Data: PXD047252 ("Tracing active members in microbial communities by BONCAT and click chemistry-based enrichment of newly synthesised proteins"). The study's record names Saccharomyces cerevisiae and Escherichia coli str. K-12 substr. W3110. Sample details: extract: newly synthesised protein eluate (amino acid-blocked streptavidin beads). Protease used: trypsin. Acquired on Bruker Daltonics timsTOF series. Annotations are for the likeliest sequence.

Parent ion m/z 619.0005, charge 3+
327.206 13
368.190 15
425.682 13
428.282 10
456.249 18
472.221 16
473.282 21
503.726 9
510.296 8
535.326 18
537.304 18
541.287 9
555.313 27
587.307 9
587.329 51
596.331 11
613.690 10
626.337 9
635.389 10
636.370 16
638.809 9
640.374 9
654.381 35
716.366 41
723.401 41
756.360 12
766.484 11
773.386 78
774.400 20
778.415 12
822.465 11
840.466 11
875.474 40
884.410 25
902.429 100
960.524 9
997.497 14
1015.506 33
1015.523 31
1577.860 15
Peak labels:
456.249 b5+
473.282 y4+
537.304 b6-H2O+
555.313 b6+
587.329 y5+
636.370 b7-H2O+
654.381 b7+
716.366 y6+
723.401 b8-H2O+
756.360 y7-NH3+
773.386 y7+
822.465 b9-H2O+
884.410 y8-H2O+
902.429 y8+
997.497 y9-H2O+
1015.523 y9+
Rank 1: TSGPIVVSVLEGENAVQR
Estimated probability: 0.99
Chemical formula: C79H135N23O28
Theoretical neutral mass: 1853.9847 Da
Bonds covered: 9 of 17
Observed mass: 1853.980 Da
Peptide ends: one end was not made by the enzyme